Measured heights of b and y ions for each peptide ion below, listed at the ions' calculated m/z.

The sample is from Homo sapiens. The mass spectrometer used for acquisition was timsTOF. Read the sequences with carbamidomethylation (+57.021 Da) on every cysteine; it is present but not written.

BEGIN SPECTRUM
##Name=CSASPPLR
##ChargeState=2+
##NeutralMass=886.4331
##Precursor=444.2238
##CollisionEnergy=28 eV
m/z	intensidade	atribuição
385.256	746	y3
482.309	527	y4
569.341	450	y5
640.378	758	y6
727.410	999	y7
END SPECTRUM

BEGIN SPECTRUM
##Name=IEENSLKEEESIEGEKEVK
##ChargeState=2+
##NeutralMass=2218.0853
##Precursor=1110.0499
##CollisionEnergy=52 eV
m/z	intensidade	atribuição
243.134	645	b2
375.224	999	y3
573.251	860	b5
814.430	240	b7
943.473	253	b8
1018.542	645	y9
1401.674	443	b12
1533.764	278	y13
END SPECTRUM

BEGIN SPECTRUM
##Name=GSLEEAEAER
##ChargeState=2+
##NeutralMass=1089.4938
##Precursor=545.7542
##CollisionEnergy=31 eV
m/z	intensidade	atribuição
304.162	825	y2
375.199	298	y3
387.187	453	b4
504.241	372	y4
516.230	744	b5
575.278	403	y5
704.321	999	y6
833.364	447	y7
946.448	285	y8
END SPECTRUM

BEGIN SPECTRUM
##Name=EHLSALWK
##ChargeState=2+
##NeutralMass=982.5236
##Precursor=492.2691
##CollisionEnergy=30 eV
m/z	intensidade	atribuição
267.109	678	b2
333.192	799	y2
380.193	747	b3
446.276	443	y3
467.225	261	b4
517.313	678	y4
538.262	999	b5
604.345	382	y5
651.346	921	b6
717.429	791	y6
END SPECTRUM

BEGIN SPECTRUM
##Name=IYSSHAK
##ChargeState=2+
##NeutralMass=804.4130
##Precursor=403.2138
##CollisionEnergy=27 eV
m/z	intensidade	atribuição
277.155	331	b2
355.209	781	y3
442.241	295	y4
529.273	612	y5
659.315	148	b6
692.336	999	y6
END SPECTRUM

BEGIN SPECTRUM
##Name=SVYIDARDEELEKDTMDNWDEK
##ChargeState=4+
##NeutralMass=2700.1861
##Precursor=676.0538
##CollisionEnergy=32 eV
m/z	intensidade	atribuição
187.108	984	b2
641.274	625	y10++
691.305	381	y5
826.859	526	y13++
937.372	579	y7
1038.420	450	y8
1049.490	404	b9
1062.463	404	y17++
1062.973	999	b18++
1153.447	519	y9
1176.518	420	y19++
END SPECTRUM

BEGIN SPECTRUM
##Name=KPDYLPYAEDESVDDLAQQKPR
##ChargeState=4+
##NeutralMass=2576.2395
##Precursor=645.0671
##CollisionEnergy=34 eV
m/z	intensidade	atribuição
439.226	554	b7++
504.245	695	b4
528.325	479	y4
535.783	385	y9++
585.317	668	y10++
596.780	472	b10++
617.329	391	b5
628.833	864	y11++
656.384	607	y5
661.301	203	b11++
693.355	594	y12++
714.382	614	b6
727.421	446	y6
750.868	574	y13++
815.389	635	y14++
840.505	304	y7
850.908	999	y15++
877.445	385	b7
955.532	560	y8
1037.508	371	y18++
1070.559	364	y9
1192.552	189	b10
END SPECTRUM

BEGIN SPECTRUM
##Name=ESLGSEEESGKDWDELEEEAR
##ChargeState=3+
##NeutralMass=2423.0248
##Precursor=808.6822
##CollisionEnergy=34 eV
m/z	intensidade	atribuição
217.082	494	b2
246.156	443	y2
375.199	208	y3
438.209	404	y7++
474.219	326	b5
495.722	483	y8++
504.241	471	y4
567.251	421	b11++
588.762	567	y9++
633.284	623	y5
646.276	236	y10++
710.323	415	y11++
717.805	320	b13++
732.305	213	b7
738.834	600	y12++
746.368	196	y6
775.318	331	b14++
782.350	505	y13++
839.839	225	b15++
846.871	500	y14++
861.347	337	b8
875.411	415	y7
911.392	152	y15++
948.379	258	b9
975.914	685	y16++
990.437	427	y8
1019.430	443	y17++
1047.940	999	y18++
1104.482	483	y19++
1176.517	320	y9
1248.523	275	b12
1291.544	415	y10
END SPECTRUM

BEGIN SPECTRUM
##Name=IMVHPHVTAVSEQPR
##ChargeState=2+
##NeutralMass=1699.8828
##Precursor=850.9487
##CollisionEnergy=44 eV
m/z	intensidade	atribuição
481.259	999	b4
578.312	449	b5
616.305	622	y5
715.371	854	b6
887.458	970	y8
986.524	188	b9
986.527	652	y9
1123.585	854	y10
1220.638	290	y11
END SPECTRUM

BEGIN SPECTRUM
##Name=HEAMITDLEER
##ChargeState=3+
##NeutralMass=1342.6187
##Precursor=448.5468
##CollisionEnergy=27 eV
m/z	intensidade	atribuição
331.161	690	y5++
469.186	699	b4
539.266	725	y9++
546.288	654	y4
582.270	716	b5
585.261	469	b10++
661.315	566	y5
762.363	999	y6
END SPECTRUM

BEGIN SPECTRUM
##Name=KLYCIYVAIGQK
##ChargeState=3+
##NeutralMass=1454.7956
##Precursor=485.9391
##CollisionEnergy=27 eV
m/z	intensidade	atribuição
275.171	226	y2
283.144	239	b4++
332.193	243	y3
405.250	392	b3
445.277	263	y4
516.314	582	y5
565.280	534	b4
615.382	493	y6
678.364	999	b5
778.446	271	y7
841.428	226	b6
940.496	85	b7
END SPECTRUM

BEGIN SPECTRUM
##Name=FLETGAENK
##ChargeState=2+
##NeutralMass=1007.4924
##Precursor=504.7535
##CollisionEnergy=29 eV
m/z	intensidade	atribuição
261.156	999	y2
261.160	354	b2
390.198	624	y3
390.202	860	b3
548.271	971	b5
619.305	312	y6
748.347	340	y7
748.351	430	b7
END SPECTRUM

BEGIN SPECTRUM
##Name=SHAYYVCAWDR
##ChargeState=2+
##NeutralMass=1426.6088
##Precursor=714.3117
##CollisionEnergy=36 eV
m/z	intensidade	atribuição
225.098	259	b2
290.146	275	y2
296.135	708	b3
459.199	660	b4
476.225	470	y3
547.262	291	y4
622.262	418	b5
707.293	999	y5
721.330	354	b6
806.361	412	y6
881.361	180	b7
952.398	48	b8
969.425	460	y7
1132.488	809	y8
1203.525	407	y9
1253.504	211	b10
1340.584	254	y10
END SPECTRUM

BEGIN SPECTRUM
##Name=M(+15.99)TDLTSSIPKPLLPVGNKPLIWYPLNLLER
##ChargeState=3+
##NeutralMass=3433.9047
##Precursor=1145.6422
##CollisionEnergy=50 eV
m/z	intensidade	atribuição
364.117	450	b3
477.201	587	b4
530.330	912	y4
578.249	112	b5
644.373	575	y5
854.509	874	y7
865.397	712	b8
1017.573	986	y8
1068.122	787	y18++
1173.191	949	y20++
1209.677	150	b22++
1285.765	500	y22++
1385.823	999	y24++
1413.766	662	b13
1429.820	487	y11
1479.863	712	y26++
END SPECTRUM